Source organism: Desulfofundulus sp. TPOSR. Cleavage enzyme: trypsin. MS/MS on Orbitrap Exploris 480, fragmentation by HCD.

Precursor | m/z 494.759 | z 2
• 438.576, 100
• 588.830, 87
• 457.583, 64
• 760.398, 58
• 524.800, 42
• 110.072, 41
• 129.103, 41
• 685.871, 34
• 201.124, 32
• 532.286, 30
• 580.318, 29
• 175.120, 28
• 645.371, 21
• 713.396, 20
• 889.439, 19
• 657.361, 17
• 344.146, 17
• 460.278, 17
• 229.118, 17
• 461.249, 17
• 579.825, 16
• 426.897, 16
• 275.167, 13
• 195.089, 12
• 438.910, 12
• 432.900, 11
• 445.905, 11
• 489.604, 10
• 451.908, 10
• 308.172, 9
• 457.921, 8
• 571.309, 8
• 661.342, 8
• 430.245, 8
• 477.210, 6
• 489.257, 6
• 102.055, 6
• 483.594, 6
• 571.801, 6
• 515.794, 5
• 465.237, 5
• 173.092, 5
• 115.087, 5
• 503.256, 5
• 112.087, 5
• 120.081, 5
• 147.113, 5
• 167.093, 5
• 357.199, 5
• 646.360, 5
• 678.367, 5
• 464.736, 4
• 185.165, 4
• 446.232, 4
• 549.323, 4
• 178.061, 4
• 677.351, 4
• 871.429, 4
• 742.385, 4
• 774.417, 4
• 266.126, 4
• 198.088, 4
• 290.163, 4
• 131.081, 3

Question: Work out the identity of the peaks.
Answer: 175.12 is y1 | 461.25 is y4 | 532.29 is y5 | 645.37 is y6 | 760.40 is y7 | 889.44 is y8 | 229.12 is b2 | 344.15 is b3 | 742.39 is y7-H2O | 871.43 is y8-H2O | 201.12 is a2 | 102.06 is imm(E) | 112.09 is imm(R-NH3)

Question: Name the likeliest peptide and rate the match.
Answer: VEDLATNAR
Confidence: 99%
Also possible: nothing close

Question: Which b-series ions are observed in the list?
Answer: b2 and b3.